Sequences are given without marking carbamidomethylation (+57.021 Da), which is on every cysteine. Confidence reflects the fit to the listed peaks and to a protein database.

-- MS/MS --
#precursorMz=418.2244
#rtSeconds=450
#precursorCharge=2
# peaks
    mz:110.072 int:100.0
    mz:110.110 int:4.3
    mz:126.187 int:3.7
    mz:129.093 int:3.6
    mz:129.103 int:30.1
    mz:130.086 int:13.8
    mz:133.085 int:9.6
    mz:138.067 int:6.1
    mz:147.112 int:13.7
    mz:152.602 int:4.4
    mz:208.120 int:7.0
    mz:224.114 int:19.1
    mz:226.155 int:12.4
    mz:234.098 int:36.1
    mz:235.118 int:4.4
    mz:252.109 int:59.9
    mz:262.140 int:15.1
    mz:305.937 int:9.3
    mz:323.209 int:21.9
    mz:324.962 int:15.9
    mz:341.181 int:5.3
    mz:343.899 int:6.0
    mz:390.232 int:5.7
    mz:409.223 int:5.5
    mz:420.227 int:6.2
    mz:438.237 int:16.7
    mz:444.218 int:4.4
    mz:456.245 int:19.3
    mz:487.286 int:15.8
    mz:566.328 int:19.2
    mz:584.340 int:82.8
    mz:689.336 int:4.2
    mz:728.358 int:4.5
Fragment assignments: 147.11 y1 +K, 262.14 y2 +D, 390.23 y3 +K, 487.29 y4 +P, 584.34 y5 +P, 252.11 b3 +GGH, 689.34 b7, 129.10 y1-H2O, 130.09 y1-NH3, 566.33 y5-H2O, 234.10 b3-H2O, 224.11 a3, 409.22 prec-H2O++, 226.16 int PK, 235.12 int HP, 323.21 int PPK, 341.18 int PKD, 438.24 int PPKD, 110.07 immonium H
Peptide: GGHPPKDK, high, 99%
Modified residues: none | Calculated mass: 834.4348 Da | Error: -0.7 ppm | Share of listed intensity explained: 82% | Backbone bonds with an ion: 5 of 7 | From protein: Uncharacterized protein (H312_03514, A0A059EW76) | Measured neutral mass: 834.434 Da | Peptide ends: one end was not made by the enzyme

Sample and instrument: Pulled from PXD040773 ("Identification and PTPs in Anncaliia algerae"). Sample: Anncaliia algerae. Sample details: material: purified polar tubes from germinated spores; extract: total extract: 2.5% SDS with 100 mM DTT. For digestion, trypsin was used. The fragmentation method was HCD, and the measurements were made on Q Exactive HF.